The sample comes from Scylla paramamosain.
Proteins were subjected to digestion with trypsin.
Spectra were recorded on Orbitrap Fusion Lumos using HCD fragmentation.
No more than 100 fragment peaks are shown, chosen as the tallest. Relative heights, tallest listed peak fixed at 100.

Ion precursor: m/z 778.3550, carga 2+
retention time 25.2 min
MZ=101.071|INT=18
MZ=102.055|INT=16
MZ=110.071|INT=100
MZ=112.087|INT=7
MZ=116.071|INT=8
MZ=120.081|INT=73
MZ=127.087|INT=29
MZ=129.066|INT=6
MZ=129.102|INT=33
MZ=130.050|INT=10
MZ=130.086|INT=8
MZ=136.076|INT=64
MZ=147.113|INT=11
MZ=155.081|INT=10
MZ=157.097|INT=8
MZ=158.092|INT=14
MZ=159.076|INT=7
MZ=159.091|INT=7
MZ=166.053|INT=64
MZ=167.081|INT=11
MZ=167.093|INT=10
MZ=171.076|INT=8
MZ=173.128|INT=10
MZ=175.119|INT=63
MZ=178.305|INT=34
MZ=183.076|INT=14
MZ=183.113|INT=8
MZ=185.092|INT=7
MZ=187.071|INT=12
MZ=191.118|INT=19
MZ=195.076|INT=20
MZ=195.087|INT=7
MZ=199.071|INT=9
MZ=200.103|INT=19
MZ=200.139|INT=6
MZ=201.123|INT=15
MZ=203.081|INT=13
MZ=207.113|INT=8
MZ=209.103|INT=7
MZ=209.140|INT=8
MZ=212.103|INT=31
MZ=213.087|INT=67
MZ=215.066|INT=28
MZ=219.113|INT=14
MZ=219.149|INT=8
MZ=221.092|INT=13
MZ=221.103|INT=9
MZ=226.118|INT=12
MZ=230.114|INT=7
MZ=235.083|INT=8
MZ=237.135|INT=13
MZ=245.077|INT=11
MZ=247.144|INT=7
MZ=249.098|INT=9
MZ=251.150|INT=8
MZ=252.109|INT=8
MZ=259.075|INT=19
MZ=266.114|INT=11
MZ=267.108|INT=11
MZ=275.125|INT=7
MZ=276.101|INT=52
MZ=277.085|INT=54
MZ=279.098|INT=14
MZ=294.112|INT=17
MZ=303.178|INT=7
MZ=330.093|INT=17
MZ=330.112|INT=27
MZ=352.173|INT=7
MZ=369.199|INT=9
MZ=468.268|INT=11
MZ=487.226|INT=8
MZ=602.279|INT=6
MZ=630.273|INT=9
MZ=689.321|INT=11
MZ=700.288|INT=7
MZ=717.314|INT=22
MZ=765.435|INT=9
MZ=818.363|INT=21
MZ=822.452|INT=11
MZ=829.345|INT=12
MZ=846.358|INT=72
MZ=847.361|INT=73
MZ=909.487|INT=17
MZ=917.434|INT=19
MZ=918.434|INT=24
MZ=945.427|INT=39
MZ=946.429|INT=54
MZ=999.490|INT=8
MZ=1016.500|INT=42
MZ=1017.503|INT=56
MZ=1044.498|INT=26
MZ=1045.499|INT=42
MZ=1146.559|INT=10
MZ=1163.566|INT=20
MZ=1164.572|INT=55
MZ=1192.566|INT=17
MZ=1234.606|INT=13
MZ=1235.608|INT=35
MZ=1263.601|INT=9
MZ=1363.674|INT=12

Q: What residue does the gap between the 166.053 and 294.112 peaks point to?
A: A difference of 128.059 is observed; it matches glutamine (Q), residue mass 128.059.

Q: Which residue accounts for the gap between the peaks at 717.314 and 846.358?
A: Taking the difference yields 129.044, in agreement with glutamate (E), residue mass 129.043.

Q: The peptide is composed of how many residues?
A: Peptide length = 13 residues.

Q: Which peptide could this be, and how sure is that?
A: ESNRTEEVVFAQM(+15.99), probability 99%

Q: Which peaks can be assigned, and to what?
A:
* 166.053 = y1+ +M(+15.99)
* 294.112 = y2+ +Q
* 487.226 = b4+
* 717.314 = b6+ +TE
* 846.358 = b7+ +E
* 945.427 = b8+ +V
* 1044.498 = b9+ +V
* 230.114 = y2-CH4SO+
* 276.101 = y2-H2O+
* 277.085 = y2-NH3+
* 199.071 = b2-H2O+
* 700.288 = b6-NH3+
* 102.055 = a1+
* 689.321 = a6+
* 818.363 = a7+
* 917.434 = a8+
* 1016.500 = a9+
* 101.071 = immonium Q
* 112.087 = immonium R-NH3
* 120.081 = immonium F
* 847.361 = b7+ isotope